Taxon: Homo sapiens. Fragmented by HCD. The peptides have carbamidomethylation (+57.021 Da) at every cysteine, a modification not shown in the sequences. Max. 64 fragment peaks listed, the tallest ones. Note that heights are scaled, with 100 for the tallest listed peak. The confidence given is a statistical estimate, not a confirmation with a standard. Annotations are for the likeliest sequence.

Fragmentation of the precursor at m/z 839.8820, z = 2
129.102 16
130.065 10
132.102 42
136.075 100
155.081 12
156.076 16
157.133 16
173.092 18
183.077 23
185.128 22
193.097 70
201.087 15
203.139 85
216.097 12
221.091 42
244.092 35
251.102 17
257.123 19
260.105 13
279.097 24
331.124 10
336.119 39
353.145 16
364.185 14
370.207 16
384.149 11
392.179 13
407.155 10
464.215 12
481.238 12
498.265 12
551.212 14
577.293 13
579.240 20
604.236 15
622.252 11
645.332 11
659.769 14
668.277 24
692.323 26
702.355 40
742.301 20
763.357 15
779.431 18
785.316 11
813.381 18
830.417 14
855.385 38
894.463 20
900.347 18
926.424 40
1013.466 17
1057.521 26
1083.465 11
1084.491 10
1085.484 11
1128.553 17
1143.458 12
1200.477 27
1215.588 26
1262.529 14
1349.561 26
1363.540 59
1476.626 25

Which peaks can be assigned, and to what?
- y1, 132.102
- y2, 203.139
- y7, 779.431
- y8, 894.463
- y9, 1057.521
- y10, 1128.553
- y11, 1215.588
- b2, 221.091
- b3, 336.119
- b5, 551.212
- b6, 622.252
- b7, 785.316
- b8, 900.347
- b11, 1200.477
- b12, 1363.540
- b13, 1476.626
- y2-H2O, 185.128
- b6-H2O, 604.236
- a2, 193.097
- int QS, 216.097
- int DQ, 244.092
- int YD-CO, 251.102
- int YD, 279.097
- int DQS, 331.124
- int DYI, 392.179
- int YDQ, 407.155
- int YDGK, 464.215
- immonium Y, 136.075

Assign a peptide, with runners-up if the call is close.
GYDQSAYDGKDYIAL (confidence 0.99)

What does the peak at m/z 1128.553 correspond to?
The signal at m/z 1128.553 corresponds to y10, namely the last 10 residues (AYDGKDYIAL), charge 1+.

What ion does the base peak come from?
The ion immonium Y accounts for m/z 136.075: the immonium ion of tyrosine.

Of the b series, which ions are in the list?
b2, b3, b5, b6, b7, b8, b11, b12 and b13.

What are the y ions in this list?
y1, y2, y7, y8, y9, y10 and y11.